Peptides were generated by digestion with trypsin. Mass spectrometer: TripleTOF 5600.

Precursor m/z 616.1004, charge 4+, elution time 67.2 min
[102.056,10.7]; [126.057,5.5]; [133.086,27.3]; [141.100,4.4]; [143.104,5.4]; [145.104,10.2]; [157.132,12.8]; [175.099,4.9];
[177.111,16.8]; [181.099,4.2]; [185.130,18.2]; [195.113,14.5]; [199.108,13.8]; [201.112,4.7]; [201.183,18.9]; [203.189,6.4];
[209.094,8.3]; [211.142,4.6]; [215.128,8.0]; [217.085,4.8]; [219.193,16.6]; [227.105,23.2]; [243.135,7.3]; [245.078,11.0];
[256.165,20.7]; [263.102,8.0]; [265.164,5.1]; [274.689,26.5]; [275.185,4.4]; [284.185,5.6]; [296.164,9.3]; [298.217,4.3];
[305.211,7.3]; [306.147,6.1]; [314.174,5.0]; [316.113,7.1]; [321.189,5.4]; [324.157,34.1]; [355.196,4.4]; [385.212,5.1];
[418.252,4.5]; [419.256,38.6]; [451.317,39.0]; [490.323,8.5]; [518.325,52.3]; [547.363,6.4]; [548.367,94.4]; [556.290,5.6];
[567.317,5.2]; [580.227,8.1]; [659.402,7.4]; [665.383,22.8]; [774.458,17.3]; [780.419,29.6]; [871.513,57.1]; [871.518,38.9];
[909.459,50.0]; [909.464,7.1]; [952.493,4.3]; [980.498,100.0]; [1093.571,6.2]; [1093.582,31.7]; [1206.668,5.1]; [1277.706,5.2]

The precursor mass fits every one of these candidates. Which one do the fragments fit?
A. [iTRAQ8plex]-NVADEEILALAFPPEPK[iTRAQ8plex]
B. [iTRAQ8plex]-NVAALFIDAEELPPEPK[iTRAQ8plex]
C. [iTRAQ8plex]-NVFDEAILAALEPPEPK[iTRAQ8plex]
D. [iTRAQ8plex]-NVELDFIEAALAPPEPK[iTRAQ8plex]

Best fit: C

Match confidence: 0.99
Peak labels: imm(E) 102.056, internal AI-CO 157.132, internal AI 185.130, internal PP 195.113, internal LE 243.135, internal DE 245.078, internal LAA 256.165, internal FD 263.102, y2 2+ 274.689, whole tag 305.211, internal EPP-H2O 306.147, internal DEA 316.113, internal EPP 324.157, b1 419.256, y1 451.317, a2 490.323, b2 518.325, y2 548.367, y3-H2O 659.402, y4 774.458, b4 780.419, y5 871.518, b5 909.464, b6 980.498, b7 1093.582, b8 1206.668, b9 1277.706